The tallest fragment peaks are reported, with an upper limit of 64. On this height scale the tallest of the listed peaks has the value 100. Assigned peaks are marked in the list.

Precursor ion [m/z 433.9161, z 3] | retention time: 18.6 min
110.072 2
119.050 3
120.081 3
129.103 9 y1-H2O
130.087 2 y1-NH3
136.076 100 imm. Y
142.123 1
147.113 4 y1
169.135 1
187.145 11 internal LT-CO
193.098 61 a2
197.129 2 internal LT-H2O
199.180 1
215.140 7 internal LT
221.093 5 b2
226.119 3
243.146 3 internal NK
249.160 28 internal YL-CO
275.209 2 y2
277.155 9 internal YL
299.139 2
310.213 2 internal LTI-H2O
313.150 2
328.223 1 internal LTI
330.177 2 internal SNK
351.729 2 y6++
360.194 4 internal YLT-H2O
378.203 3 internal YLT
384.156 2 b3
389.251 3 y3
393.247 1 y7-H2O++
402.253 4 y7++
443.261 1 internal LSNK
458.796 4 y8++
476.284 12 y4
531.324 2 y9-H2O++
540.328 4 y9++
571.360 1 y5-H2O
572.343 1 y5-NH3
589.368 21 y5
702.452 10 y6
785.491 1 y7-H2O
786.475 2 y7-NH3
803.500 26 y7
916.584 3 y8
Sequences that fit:
1. GYYLTILSNKK | high
PTMs: none; Molecular formula: C61H98N14O17; Bond coverage: 9 of 10; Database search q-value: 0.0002; From protein: Secreted ookinete protein, putative (PF3D7_0513700, A0A5K1K8W5); Order not fixed by the main ion series: G1-Y2

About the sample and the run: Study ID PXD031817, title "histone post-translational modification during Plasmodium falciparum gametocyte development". The sample is from Plasmodium falciparum 3D7. Conditions of this sample: strain: 3D7; material: gametocytes; extract: acid-extracted histones, in-gel digest. Proteolytic enzyme: trypsin. The peptides were measured on Q Exactive Plus.